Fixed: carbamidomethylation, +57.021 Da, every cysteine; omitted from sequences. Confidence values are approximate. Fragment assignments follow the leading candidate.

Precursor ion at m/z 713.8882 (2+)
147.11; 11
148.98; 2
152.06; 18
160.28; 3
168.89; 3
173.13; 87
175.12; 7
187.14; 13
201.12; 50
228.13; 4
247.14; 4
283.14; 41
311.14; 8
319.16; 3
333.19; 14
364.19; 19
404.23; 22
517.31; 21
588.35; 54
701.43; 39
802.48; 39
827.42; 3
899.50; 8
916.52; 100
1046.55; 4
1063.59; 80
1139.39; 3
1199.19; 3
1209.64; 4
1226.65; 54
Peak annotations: 173.13 (a(2)) | 175.12 (y(1)) | 201.12 (b(2)) | 283.14 (int. YF-CO) | 311.14 (int. YF) | 333.19 (y(3)) | 364.19 (b(3)) | 404.23 (y(4)) | 517.31 (y(5)) | 588.35 (y(6)) | 701.43 (y(7)) | 802.48 (y(8)) | 899.50 (y(9)-NH3) | 916.52 (y(9)) | 1063.59 (y(10)) | 1226.65 (y(11))
Top candidate: SIYFNTLALAGTR (prob. 99%)
PTMs: none
Mass error: +0.2 ppm
Share of listed intensity explained: 89%
Cleavages seen: 10 of 12
Protein's organism: Caenorhabditis elegans
Observed mass: 1425.762 Da
Residues whose order the peaks leave open: S1-I2, G11-T12

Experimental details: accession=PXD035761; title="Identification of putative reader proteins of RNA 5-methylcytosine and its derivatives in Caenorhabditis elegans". In terms of species, the sample is from Caenorhabditis elegans. Recorded for this sample: material: whole worm lysate, RNA bait pulldown; time: gravid adult; medium: NGM plates with E. coli HB101. Proteins were proteolysed with trypsin. Instrument used: Q Exactive. These are deconvoluted peaks, so an ion of higher charge, the precursor included, can appear at its 1+ m/z.